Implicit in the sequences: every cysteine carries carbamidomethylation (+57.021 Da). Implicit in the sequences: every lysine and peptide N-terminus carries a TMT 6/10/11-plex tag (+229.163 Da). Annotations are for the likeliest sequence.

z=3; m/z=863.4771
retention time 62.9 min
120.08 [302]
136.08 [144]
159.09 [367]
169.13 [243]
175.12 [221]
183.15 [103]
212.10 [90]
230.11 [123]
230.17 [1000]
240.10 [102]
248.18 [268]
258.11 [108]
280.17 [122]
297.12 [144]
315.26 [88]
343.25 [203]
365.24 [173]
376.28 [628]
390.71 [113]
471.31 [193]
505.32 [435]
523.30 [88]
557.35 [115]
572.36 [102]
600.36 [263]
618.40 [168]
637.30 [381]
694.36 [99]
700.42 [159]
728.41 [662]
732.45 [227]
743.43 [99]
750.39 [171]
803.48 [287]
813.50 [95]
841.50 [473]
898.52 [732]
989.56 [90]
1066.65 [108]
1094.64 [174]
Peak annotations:
y1: 376.28
y2: 505.32
y3: 618.40
y4: 732.45
y5: 803.48
y6: 989.56
b1: 343.25
b2: 471.31
b3: 600.36
b4: 728.41
b5: 841.50
b6: 898.52
b8: 1094.64
a1: 315.26
a3: 572.36
a4: 700.42
a5: 813.50
a8: 1066.65
int. TQ-H2O: 212.10
int. TQ: 230.11
int. QE-H2O: 240.10
int. QE: 258.11
imm(F): 120.08
imm(W): 159.09
whole tag: 230.17
Suggested sequence: LQEQLGPVTQEFWANLEK
Confidence in the match: 0.99
Molecular formula: C113[13C]8H188N26[15N]2O34
Precursor error: +1.7 ppm
Backbone bonds with an ion: 13 of 17
From protein: Apolipoprotein A-I (Apoa1, P04639)
Residues: 83-100
Observed mass: 2587.409 Da
Order taken from the database: P7-V8, T9-F12

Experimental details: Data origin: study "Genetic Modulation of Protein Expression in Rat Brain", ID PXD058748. The biological source of the sample is Rattus norvegicus. Digestion of the proteins employed trypsin. The spectra come from Orbitrap Fusion, and fragmentation was by HCD.